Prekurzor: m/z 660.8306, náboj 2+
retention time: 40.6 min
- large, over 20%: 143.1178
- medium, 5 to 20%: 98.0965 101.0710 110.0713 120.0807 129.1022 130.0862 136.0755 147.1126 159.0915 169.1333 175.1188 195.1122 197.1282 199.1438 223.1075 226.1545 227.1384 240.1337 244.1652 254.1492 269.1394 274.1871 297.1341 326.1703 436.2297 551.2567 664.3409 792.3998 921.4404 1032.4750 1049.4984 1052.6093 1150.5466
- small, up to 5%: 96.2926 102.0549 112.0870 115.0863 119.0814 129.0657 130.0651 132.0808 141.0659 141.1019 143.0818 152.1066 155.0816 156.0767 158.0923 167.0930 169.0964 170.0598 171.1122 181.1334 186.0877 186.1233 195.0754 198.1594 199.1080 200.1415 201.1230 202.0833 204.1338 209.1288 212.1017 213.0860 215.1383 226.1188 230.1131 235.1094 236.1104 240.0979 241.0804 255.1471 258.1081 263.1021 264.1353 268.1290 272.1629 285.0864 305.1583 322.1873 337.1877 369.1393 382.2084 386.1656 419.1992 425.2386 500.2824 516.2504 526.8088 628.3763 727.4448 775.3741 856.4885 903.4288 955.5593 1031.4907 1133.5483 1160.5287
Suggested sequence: [Carbamidomethyl]-LTQEQLDNFR [strong, 85%]
Elemental formula: C56H89N17O20
Calculated monoisotopic mass: 1319.6470 Da
Mass error: -0.3 ppm
Intensity explained: 49%
Backbone bonds with an ion: 9 of 9
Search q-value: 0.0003
From protein: Pyruvate dehydrogenase E1 component (aceE, P0AFG9)
Annotation:
175.1188  y1
322.1873  y2
436.2297  y3
551.2567  y4
664.3409  y5
792.3998  y6
921.4404  y7
1049.4984  y8
1150.5466  y9
171.1122  b1
272.1629  b2
158.0923  y1-NH3
305.1583  y2-NH3
419.1992  y3-NH3
775.3741  y6-NH3
903.4288  y7-H2O
1031.4907  y8-H2O
1032.4750  y8-NH3
516.2504  y8-H2O^2
254.1492  b2-H2O
382.2084  b3-H2O
143.1178  a1
244.1652  a2
212.1017  int TQ-H2O
230.1131  int TQ
240.0979  int QE-H2O
258.1081  int QE
386.1656  int QEQ
101.0710  immonium Q
102.0549  immonium E
112.0870  immonium R-NH3
120.0807  immonium F

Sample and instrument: Sample source (organism): Escherichia coli. Digestion protease: trypsin. How were the spectra acquired? On Q Exactive, using HCD.